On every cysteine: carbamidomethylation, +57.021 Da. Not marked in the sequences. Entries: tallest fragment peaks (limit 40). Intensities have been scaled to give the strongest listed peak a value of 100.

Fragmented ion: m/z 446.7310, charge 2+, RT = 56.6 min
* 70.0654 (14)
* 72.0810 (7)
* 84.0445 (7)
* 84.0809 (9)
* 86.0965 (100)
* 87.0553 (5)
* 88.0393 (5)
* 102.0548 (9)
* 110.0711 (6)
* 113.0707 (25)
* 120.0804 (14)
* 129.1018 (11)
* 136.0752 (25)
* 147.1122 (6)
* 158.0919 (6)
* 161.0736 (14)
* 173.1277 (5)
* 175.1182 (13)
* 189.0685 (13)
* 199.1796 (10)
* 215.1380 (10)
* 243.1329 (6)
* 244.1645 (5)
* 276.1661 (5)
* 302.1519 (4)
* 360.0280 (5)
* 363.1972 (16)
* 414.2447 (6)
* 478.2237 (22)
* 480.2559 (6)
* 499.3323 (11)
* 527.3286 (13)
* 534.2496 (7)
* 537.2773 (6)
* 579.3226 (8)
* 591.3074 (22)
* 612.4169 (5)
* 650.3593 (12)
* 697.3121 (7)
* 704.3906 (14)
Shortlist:
* GMLIDTSR | almost certain, 99%
Mods: none | Mass error: -1.1 ppm | Bond coverage: 5 of 7 | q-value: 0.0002 | Protein match: Beta-hexosaminidase (MEDL_60357, A0A8S3UT24) | Precursor neutral mass: 891.447 Da | Residues whose order the peaks leave open: G1-M2, T6-S7
Peak identities: y_1 = 175.1182, y_3 = 363.1972, y_4 = 478.2237, y_5 = 591.3074, y_6 = 704.3906, b_2 = 189.0685, b_3 = 302.1519, y_1-NH3 = 158.0919, a_2 = 161.0736, L/I immonium = 86.0965, D immonium = 88.0393

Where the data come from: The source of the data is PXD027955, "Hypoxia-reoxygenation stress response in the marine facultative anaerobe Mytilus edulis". The sample comes from Mytilus edulis. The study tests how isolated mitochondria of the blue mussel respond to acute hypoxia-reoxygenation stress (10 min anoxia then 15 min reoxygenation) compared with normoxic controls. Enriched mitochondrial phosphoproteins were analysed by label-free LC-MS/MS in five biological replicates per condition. Sample conditions: material: digestive gland mitochondria; extract: phosphoprotein enrichment; treatment: hypoxia-reoxygenation (10 min anoxia, 15 min reoxygenation). Protein cleavage by trypsin. What were the spectra measured on? Q Exactive.